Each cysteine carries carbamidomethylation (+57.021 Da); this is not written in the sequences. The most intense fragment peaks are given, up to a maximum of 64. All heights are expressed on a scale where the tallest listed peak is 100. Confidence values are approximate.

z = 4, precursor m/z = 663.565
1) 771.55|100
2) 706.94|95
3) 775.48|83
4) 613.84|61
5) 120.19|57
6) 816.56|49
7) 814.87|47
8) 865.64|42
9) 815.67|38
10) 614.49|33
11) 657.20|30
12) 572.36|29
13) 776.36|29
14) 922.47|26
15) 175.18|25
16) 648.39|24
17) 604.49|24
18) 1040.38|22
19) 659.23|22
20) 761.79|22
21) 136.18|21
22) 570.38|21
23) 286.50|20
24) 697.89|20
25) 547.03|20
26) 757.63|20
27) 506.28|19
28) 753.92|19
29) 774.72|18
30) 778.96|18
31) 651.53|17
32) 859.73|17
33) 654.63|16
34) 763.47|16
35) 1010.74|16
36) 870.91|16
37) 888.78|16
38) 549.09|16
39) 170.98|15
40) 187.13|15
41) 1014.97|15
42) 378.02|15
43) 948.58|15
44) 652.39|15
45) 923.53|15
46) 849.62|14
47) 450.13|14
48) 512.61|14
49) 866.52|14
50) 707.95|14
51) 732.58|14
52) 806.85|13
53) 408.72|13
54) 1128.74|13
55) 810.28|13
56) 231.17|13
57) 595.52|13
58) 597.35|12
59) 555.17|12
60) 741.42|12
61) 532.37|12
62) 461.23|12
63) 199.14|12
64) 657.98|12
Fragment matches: -
Sequence: unknown

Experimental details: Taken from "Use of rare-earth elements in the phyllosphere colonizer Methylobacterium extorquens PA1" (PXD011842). The sample under study is from Methylorubrum extorquens PA1. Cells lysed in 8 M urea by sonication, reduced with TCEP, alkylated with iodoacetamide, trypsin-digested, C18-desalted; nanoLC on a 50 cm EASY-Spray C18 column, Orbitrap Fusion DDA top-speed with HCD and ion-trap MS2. Sample conditions: strain: PA1; material: bacterial cells. Proteins were subjected to digestion with trypsin. Measured on Orbitrap Fusion (HCD). Fragment tolerance: 0.5 m/z.